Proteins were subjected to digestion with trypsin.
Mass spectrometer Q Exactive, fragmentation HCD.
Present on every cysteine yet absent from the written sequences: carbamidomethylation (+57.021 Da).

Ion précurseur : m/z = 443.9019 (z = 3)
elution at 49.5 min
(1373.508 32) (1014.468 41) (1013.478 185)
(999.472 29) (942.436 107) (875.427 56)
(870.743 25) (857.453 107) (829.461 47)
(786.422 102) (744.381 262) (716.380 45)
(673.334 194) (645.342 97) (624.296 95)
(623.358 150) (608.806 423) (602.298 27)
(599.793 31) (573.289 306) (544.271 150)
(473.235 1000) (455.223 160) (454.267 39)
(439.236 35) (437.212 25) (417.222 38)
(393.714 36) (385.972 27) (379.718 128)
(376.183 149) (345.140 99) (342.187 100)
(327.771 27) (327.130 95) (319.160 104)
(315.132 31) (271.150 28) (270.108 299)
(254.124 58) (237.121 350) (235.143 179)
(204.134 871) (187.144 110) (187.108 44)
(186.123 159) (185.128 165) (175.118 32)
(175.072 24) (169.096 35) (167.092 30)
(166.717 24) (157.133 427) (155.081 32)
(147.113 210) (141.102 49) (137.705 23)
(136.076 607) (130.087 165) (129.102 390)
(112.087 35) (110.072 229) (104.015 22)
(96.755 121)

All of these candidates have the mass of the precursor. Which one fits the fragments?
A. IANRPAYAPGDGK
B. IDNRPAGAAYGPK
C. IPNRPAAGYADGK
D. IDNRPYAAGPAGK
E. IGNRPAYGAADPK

Option A: IANRPAYAPGDGK. Matched ions (b and y): 15 for A, 2 for B, 4 for C, 3 for D and 2 for E.

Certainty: 99%
Ion assignments: 147.113 -> y1 +K | 204.134 -> y2 +G | 319.160 -> y3 +D | 376.183 -> y4 +G | 473.235 -> y5 +P | 237.121 -> y5^2 | 544.271 -> y6 +A | 875.427 -> y9 +PAY | 573.289 -> y11^2 +NR | 608.806 -> y12^2 +A | 185.128 -> b2 +IA | 623.358 -> b6 | 786.422 -> b7 +Y | 393.714 -> b7^2 | 857.453 -> b8 +A | 129.102 -> y1-H2O | 130.087 -> y1-NH3 | 186.123 -> y2-H2O | 187.108 -> y2-NH3 | 455.223 -> y5-H2O | 157.133 -> a2 | 829.461 -> a8 | 141.102 -> internal PA-CO | 155.081 -> internal PG | 169.096 -> internal PA | 270.108 -> internal PGD | 271.150 -> internal NR | 327.130 -> internal PGDG | 342.187 -> internal ANR | 112.087 -> imm. R-NH3 | 136.076 -> imm. Y